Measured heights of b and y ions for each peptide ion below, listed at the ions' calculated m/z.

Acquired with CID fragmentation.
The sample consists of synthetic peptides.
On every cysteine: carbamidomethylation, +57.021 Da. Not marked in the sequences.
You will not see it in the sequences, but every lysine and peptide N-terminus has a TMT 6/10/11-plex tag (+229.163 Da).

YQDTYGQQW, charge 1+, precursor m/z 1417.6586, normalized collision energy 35
#1 521.292 <10> = b(2)
#2 636.319 <63> = b(3)
#3 737.367 <22> = b(4)
#4 900.430 <39> = b(5)
#5 957.452 <24> = b(6)
#6 1025.432 <3> = y(8)
#7 1085.510 <72> = b(7)
#8 1213.569 <100> = b(8)

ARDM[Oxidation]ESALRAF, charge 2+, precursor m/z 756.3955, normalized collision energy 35
#1 572.335 <100> = b(3)
#2 606.296 <100> = y(10)^2+
#3 638.337 <67> = b(9)^2+
#4 664.378 <100> = y(6)
#5 673.856 <67> = b(10)^2+
#6 848.413 <33> = b(5)
#7 940.456 <67> = y(8)

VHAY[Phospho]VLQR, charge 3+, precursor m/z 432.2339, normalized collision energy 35
#1 175.119 <11> = y(1)
#2 233.652 <26> = b(2)^2+
#3 258.169 <1> = y(4)^2+
#4 269.171 <10> = b(3)^2+
#5 303.178 <20> = y(2)
#6 329.239 <25> = b(1)
#7 390.686 <69> = b(4)^2+
#8 415.202 <90> = y(6)^2+
#9 416.262 <47> = y(3)
#10 440.220 <27> = b(5)^2+
#11 466.298 <100> = b(2)
#12 483.731 <8> = y(7)^2+
#13 496.762 <7> = b(6)^2+
#14 515.330 <57> = y(4)
#15 537.335 <11> = b(3)
#16 560.791 <5> = b(7)^2+
#17 758.360 <21> = y(5)
#18 780.364 <2> = b(4)
#19 829.397 <9> = y(6)
#20 879.433 <2> = b(5)
#21 992.517 <2> = b(6)

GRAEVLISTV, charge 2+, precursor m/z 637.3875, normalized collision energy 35
#1 219.134 <7> = y(2)
#2 306.166 <3> = y(3)
#3 371.724 <14> = b(5)^2+
#4 419.250 <4> = y(4)
#5 428.266 <52> = b(6)^2+
#6 443.293 <4> = b(2)
#7 484.808 <100> = b(7)^2+
#8 494.295 <2> = y(9)^2+
#9 514.330 <20> = b(3)
#10 528.324 <63> = b(8)^2+
#11 532.334 <2> = y(5)
#12 578.848 <73> = b(9)^2+
#13 643.372 <6> = b(4)
#14 742.441 <10> = b(5)
#15 760.445 <2> = y(7)
#16 855.525 <35> = b(6)
#17 968.609 <48> = b(7)
#18 1055.641 <17> = b(8)
#19 1156.689 <2> = b(9)

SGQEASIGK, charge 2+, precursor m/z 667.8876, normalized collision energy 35
#1 317.202 <19> = b(1)
#2 374.224 <10> = b(2)
#3 376.276 <26> = y(1)
#4 417.250 <4> = y(6)^2+
#5 433.297 <90> = y(2)
#6 481.279 <3> = y(7)^2+
#7 502.282 <36> = b(3)
#8 509.790 <2> = y(8)^2+
#9 546.381 <41> = y(3)
#10 631.325 <100> = b(4)
#11 633.413 <62> = y(4)
#12 702.362 <39> = b(5)
#13 704.450 <83> = y(5)
#14 789.394 <33> = b(6)
#15 833.493 <41> = y(6)
#16 902.478 <39> = b(7)
#17 959.500 <18> = b(8)
#18 961.552 <14> = y(7)
#19 1018.573 <41> = y(8)

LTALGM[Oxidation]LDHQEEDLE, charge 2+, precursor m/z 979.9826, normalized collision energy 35
#1 343.254 <4> = b(1)
#2 444.302 <3> = b(2)
#3 505.214 <1> = y(4)
#4 515.339 <8> = b(3)
#5 564.246 <4> = y(9)^2+
#6 599.329 <4> = b(9)^2+
#7 628.423 <10> = b(4)
#8 634.257 <6> = y(5)
#9 637.764 <1> = y(10)^2+
#10 663.358 <16> = b(10)^2+
#11 666.275 <1> = y(11)^2+
#12 685.445 <12> = b(5)
#13 722.817 <2> = y(12)^2+
#14 727.879 <19> = b(11)^2+
#15 758.335 <2> = y(13)^2+
#16 762.315 <5> = y(6)
#17 792.400 <19> = b(12)^2+
#18 808.859 <5> = y(14)^2+
#19 832.480 <19> = b(6)
#20 849.914 <100> = b(13)^2+
#21 899.374 <19> = y(7)
#22 906.456 <60> = b(14)^2+
#23 945.564 <9> = b(7)
#24 1014.401 <4> = y(8)
#25 1060.591 <17> = b(8)
#26 1127.485 <3> = y(9)
#27 1197.650 <11> = b(9)
#28 1274.521 <1> = y(10)
#29 1325.708 <4> = b(10)
#30 1331.542 <4> = y(11)
#31 1444.626 <2> = y(12)
#32 1454.751 <2> = b(11)
#33 1515.663 <1> = y(13)
#34 1616.711 <2> = y(14)

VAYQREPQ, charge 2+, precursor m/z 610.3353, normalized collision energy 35
#1 244.129 <27> = y(2)
#2 329.239 <33> = b(1)
#3 373.172 <3> = y(3)
#4 400.276 <22> = b(2)
#5 410.701 <9> = y(6)^2+
#6 424.253 <64> = b(5)^2+
#7 446.220 <4> = y(7)^2+
#8 488.774 <100> = b(6)^2+
#9 529.273 <14> = y(4)
#10 537.301 <38> = b(7)^2+
#11 563.339 <45> = b(3)
#12 657.331 <11> = y(5)
#13 691.398 <20> = b(4)
#14 820.395 <25> = y(6)
#15 847.499 <9> = b(5)
#16 891.432 <75> = y(7)
#17 976.541 <10> = b(6)
#18 1073.594 <1> = b(7)

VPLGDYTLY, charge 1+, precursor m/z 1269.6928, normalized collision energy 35
#1 426.291 <1> = b(2)
#2 539.375 <6> = b(3)
#3 596.397 <3> = b(4)
#4 711.424 <71> = b(5)
#5 844.409 <1> = y(7)
#6 874.487 <21> = b(6)
#7 941.461 <96> = y(8)
#8 975.535 <63> = b(7)
#9 1088.619 <100> = b(8)

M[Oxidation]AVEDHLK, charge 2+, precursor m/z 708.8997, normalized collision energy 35
#1 376.276 <23> = y(1)
#2 377.206 <9> = b(1)
#3 435.748 <1> = y(5)^2+
#4 448.243 <4> = b(2)
#5 489.360 <14> = y(2)
#6 521.265 <3> = b(7)^2+
#7 547.311 <8> = b(3)
#8 626.419 <100> = y(3)
#9 741.446 <12> = y(4)
#10 791.381 <52> = b(5)
#11 870.488 <10> = y(5)
#12 928.440 <6> = b(6)
#13 969.557 <6> = y(6)
#14 1040.594 <10> = y(7)
#15 1041.524 <13> = b(7)